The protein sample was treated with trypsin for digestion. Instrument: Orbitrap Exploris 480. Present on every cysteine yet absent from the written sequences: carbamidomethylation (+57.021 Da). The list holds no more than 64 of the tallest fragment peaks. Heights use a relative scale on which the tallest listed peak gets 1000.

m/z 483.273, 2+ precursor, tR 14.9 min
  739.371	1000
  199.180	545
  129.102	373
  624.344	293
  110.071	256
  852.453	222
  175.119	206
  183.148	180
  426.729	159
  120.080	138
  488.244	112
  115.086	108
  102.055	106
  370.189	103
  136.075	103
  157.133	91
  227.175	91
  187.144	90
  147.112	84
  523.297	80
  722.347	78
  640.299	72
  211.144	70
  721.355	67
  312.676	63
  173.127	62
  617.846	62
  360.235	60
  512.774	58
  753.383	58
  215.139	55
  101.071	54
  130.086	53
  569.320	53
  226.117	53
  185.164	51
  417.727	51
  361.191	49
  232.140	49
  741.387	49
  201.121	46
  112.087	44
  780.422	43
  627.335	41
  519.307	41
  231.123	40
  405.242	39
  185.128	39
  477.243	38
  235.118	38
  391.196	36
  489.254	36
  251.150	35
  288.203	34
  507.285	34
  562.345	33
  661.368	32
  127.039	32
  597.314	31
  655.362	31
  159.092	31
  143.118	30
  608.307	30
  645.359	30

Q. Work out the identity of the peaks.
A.
| m/z | ion |
|---|---|
| 739.371 | y6 |
| 199.180 | a2 |
| 624.344 | y5 |
| 852.453 | y7 |
| 175.119 | y1 |
| 426.729 | y7²⁺ |
| 370.189 | y6²⁺ |
| 136.075 | imm Y |
| 227.175 | b2 |
| 523.297 | y4 |
| 722.347 | y6-NH3 |
| 721.355 | y6-H2O |
| 312.676 | y5²⁺ |
| 360.235 | y3 |
| 417.727 | y7-H2O²⁺ |
| 232.140 | y2 |
| 112.087 | imm R-NH3 |

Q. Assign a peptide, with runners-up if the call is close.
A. IIDTYKGR, 99%

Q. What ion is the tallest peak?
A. That's y6 at m/z 739.371, in other words the last 6 residues (DTYKGR), charge 1+.